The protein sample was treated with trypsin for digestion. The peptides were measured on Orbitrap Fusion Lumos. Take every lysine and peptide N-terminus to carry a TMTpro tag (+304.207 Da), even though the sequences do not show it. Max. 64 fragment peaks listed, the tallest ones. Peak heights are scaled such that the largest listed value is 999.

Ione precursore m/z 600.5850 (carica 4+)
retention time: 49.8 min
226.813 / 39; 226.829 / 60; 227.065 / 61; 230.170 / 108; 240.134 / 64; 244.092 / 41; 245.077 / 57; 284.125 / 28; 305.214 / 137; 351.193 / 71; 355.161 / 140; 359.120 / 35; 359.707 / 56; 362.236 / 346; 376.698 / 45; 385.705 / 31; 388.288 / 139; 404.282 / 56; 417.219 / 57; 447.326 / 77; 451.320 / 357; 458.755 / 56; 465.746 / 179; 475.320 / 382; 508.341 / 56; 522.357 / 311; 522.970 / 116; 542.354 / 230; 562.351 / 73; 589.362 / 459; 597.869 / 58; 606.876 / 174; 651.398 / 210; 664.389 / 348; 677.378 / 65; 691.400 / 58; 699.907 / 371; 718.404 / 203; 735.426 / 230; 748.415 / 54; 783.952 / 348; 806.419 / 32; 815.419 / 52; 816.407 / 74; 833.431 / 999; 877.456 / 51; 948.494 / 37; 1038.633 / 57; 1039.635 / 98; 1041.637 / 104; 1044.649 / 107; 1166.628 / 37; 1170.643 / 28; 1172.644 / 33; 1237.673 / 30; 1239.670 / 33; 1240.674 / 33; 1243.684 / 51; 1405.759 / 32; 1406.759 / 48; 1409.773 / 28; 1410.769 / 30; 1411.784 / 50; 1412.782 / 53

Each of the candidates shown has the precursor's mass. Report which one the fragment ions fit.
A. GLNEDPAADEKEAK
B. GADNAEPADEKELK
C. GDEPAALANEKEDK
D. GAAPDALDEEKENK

Candidate A, GLNEDPAADEKEAK.

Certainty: almost certain
Annotated peaks: {"451.320": "y1", "522.357": "y2", "651.398": "y3", "542.354": "y4^2", "606.876": "y5^2", "664.389": "y6^2", "699.907": "y7^2", "735.426": "y8^2", "783.952": "y9^2", "522.970": "y9^3", "362.236": "b1", "475.320": "b2", "589.362": "b3", "718.404": "b4", "833.431": "b5", "597.869": "y5-H2O^2", "691.400": "y7-NH3^2", "815.419": "b5-H2O", "816.407": "b5-NH3", "447.326": "a2", "227.065": "ED-H2O internal", "240.134": "PAA internal", "244.092": "NE internal", "245.077": "ED internal", "284.125": "DPA internal", "355.161": "DPAA internal", "359.120": "NED internal", "562.351": "EK internal", "677.378": "DEK internal", "748.415": "ADEK internal", "806.419": "DEKE internal", "305.214": "cleaved tag"}